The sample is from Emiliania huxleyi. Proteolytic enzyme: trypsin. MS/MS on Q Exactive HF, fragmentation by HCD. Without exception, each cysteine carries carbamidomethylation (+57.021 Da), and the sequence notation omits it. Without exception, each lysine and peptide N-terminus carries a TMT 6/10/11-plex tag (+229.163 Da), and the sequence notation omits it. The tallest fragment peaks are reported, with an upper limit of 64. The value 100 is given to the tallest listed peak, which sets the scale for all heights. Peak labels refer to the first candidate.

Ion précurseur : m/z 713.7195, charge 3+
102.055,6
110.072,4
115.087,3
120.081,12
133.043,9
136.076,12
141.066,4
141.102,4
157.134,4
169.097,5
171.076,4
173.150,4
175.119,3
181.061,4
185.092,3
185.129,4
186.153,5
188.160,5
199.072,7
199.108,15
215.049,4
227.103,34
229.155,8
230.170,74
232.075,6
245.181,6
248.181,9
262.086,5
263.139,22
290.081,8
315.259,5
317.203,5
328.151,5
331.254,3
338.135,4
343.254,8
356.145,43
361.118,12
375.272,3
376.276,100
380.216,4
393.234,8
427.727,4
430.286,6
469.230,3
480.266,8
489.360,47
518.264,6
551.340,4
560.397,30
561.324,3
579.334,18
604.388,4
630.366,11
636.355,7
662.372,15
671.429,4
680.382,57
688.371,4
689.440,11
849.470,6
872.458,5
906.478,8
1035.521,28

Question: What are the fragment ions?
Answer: imm(E) (102.055), imm(C(cam)) (133.043), imm(Y) (136.076), int(LA-CO) (157.134), int(LA) (185.129), int(TP) (199.108), int(PE) (227.103), whole tag (230.170), int(AC) (232.075), y2++ (245.181), int(CE-CO) (262.086), int(CE) (290.081), int(TPE) (328.151), int(PEE-H2O) (338.135), int(PEE) (356.145), int(ACE) (361.118), y1+ (376.276), b1+ (393.234), int(PEEL) (469.230), b2+ (480.266), y2+ (489.360), a3+ (551.340), y3+ (560.397), b3-H2O+ (561.324), b3+ (579.334), b4-H2O+ (662.372), y4-H2O+ (671.429), b4+ (680.382), y4+ (689.440), y5+ (849.470), b6+ (906.478), b7+ (1035.521)

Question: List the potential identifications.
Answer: YSVTPEELAACEALK, probability 99%

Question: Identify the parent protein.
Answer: Uncharacterized protein (EMIHUDRAFT_447695, R1EIN3), residues 470 to 484.